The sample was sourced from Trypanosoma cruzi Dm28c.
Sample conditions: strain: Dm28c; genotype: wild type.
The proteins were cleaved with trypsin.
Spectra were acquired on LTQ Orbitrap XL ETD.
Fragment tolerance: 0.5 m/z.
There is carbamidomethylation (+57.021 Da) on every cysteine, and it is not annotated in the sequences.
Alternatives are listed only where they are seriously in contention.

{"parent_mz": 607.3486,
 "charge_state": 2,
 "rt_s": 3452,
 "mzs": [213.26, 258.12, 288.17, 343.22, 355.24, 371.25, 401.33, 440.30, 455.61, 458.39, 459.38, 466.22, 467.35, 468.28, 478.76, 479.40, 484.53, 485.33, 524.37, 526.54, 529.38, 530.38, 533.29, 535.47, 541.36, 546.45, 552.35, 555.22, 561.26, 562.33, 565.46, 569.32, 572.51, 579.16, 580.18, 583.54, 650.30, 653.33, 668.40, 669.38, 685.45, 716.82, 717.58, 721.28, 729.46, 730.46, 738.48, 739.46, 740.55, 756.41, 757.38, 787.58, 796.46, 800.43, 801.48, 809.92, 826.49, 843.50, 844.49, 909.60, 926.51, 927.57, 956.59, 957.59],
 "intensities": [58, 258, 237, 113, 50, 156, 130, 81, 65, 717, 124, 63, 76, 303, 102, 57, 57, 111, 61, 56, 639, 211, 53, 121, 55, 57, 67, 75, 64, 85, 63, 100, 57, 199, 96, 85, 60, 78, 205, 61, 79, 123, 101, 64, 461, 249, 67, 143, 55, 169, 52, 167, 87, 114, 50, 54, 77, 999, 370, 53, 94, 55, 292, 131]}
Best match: SGLLNEAAGILR, probability 99%
Mods: none; Monoisotopic mass: 1212.6826 Da; Intensity explained: 75%; Bonds covered: 8 of 11; Source protein: CCR4-NOT transcription complex subunit 10 (TCDM_03446, V5BT61); Precursor neutral mass: 1212.683 Da; Stretches of unproven order: S1-G2, E6-A7, L11-R12
Annotated peaks:
843.50  y8
458.39  y4
529.38  y5
729.46  y7
844.49  y8 M+1
468.28  b5-NH3
956.59  y9
258.12  b3
730.46  y7 M+1
288.17  y2
530.38  y5 M+1
668.40  b7-NH3
756.41  b8
371.25  b4
739.46  b8-NH3
957.59  y9 M+1
401.33  y3
459.38  y4 M+1
535.47  y10^2
343.22  a4
485.33  b5
478.76  y9^2
926.51  b10
796.46  b9-NH3
440.30  y4-H2O
685.45  b7
826.49  y8-NH3
467.35  b5-H2O
738.48  b8-H2O
669.38  b7-NH3 M+1
927.57  b10 M+1
740.55  b8-NH3 M+1
909.60  b10-NH3
757.38  b8 M+1